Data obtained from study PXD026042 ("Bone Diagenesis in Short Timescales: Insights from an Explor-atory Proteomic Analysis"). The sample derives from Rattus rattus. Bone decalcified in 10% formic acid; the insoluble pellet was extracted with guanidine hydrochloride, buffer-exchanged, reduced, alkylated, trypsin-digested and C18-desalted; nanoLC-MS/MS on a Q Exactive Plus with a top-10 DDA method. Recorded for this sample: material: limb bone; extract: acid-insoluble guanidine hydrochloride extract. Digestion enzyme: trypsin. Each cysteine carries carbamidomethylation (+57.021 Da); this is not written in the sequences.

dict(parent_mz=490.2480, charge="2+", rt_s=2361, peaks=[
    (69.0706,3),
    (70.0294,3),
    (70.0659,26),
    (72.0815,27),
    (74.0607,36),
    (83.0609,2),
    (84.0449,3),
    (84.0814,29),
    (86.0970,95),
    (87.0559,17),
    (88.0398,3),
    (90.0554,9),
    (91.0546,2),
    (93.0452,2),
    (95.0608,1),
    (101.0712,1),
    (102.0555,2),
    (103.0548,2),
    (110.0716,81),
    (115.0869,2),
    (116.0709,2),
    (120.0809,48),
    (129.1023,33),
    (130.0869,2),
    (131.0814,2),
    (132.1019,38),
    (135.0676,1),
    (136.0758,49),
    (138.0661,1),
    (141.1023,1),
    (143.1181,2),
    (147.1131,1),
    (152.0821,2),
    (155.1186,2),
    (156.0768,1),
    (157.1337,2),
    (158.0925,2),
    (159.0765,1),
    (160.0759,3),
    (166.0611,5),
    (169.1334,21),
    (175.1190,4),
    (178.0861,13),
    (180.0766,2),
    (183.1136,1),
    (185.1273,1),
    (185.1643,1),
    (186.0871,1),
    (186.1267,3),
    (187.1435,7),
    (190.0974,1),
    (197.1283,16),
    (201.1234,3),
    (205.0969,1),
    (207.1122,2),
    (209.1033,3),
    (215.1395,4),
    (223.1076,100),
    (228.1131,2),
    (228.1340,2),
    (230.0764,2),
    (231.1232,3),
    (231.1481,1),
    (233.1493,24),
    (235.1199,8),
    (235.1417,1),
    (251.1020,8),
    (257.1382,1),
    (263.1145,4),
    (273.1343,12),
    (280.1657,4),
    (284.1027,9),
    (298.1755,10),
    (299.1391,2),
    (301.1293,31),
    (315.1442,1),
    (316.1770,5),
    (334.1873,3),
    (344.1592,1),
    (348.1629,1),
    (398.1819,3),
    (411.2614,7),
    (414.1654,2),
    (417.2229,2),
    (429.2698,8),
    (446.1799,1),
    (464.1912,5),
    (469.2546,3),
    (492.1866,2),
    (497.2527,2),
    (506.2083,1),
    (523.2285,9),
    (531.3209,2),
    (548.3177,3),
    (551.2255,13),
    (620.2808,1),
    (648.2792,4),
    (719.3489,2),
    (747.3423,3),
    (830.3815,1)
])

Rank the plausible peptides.
SYYHPVTL
Assignment confidence: 95%

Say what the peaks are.
70.07 -> imm P, 72.08 -> imm V, 74.06 -> imm T, 86.10 -> imm L/I, 110.07 -> imm H, 132.10 -> y1, 136.08 -> imm Y, 169.13 -> internal-PV-CO, 183.11 -> internal-VT-H2O, 197.13 -> internal-PV, 201.12 -> internal-VT, 215.14 -> y2-H2O, 223.11 -> a2, 233.15 -> y2, 235.12 -> internal-HP, 251.10 -> b2, 273.13 -> internal-YH-CO, 280.17 -> internal-PVT-H2O, 298.18 -> internal-PVT, 301.13 -> internal-YH, 334.19 -> internal-HPV, 398.18 -> internal-YHP, 411.26 -> y4-H2O, 414.17 -> b3, 429.27 -> y4, 464.19 -> internal-YYH, 497.25 -> internal-YHPV, 523.23 -> a4, 548.32 -> y5-H2O, 551.23 -> b4, 620.28 -> a5, 648.28 -> b5, 719.35 -> a6, 747.34 -> b6, 830.38 -> b7-H2O